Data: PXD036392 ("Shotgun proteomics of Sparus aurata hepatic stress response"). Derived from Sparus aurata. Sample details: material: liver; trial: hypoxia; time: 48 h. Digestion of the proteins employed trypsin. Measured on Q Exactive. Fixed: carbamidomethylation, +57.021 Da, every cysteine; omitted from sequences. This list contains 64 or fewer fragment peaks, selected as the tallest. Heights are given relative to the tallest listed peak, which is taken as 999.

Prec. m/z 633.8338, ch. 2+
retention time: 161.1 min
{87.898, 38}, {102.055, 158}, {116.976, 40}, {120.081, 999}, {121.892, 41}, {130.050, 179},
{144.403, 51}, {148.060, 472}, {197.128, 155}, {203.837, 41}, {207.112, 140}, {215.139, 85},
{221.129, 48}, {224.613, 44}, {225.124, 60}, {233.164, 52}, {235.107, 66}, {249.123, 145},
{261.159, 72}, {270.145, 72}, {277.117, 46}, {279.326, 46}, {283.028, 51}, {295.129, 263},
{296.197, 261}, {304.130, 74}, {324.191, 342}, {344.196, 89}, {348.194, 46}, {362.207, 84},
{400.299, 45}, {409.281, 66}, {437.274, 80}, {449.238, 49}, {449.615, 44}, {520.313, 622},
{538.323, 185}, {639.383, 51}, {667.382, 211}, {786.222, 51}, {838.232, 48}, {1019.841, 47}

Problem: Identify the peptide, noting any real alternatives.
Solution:
- [Gln->pyro-Glu]-QIVLTFLSSFE - 99%

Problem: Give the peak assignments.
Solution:
imm(E)	102.06
imm(F)	120.08
y1-H2O	130.05
y1	148.06
a2	197.13
b2-H2O	207.11
LT internal	215.14
TF-CO internal	221.13
b2	225.12
FL-CO internal	233.16
SF internal	235.11
TF internal	249.12
FL internal	261.16
y2-H2O	277.12
y2	295.13
a3	296.20
b3	324.19
LTF-H2O internal	344.20
FLS internal	348.19
LTF internal	362.21
a4	409.28
b4	437.27
TFLS internal	449.24
b5-H2O	520.31
b5	538.32
b6-H2O	667.38

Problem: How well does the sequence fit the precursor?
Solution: The error is -1.0 ppm, given a calculated m/z of 633.8345.

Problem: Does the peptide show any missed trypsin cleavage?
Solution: It has none.

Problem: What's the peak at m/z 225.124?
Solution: The ion observed at m/z 225.124 is b2. It represents the first 2 residues (QI), charge 1+.

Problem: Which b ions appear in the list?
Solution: b2, b3, b4 and b5.